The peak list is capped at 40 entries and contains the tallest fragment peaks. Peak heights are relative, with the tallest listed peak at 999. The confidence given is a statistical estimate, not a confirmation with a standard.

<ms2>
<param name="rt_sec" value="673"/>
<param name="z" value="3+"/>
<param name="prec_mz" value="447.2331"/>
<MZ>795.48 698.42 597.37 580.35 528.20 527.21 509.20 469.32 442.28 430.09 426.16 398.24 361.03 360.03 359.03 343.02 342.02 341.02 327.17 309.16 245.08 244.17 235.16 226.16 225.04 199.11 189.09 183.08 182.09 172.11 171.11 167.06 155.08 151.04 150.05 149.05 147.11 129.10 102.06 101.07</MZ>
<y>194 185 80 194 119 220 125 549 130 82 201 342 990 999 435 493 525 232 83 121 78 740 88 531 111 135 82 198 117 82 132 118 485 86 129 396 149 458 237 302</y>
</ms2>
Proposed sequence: QAEDTPTQPKPK
Probability: 99%
Modified residues: none; Chemical formula: C57H94N16O21; Calculated mass: 1338.6779 Da; Intensity explained: 46%; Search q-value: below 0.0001; Observed mass: 1338.677 Da
Interpreted peaks:
244.17  y2
469.32  y4
226.16  y2-H2O
129.10  y1-H2O
398.24  y7^2
101.07  a1
102.06  Imm-E
527.21  b5-H2O
426.16  b4-H2O
183.08  b2-NH3
580.35  y5-NH3
795.48  y7
698.42  y6
147.11  y1
309.16  int PTQ-H2O
182.09  b2-H2O
235.16  y4^2
327.17  int PTQ
172.11  a2
597.37  y5

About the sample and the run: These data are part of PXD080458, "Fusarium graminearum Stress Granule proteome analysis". Sampled organism(s): Fusarium graminearum. Sample conditions: extract: stress granule-enriched fraction. Digestion was done with trypsin. The instrument was Q Exactive.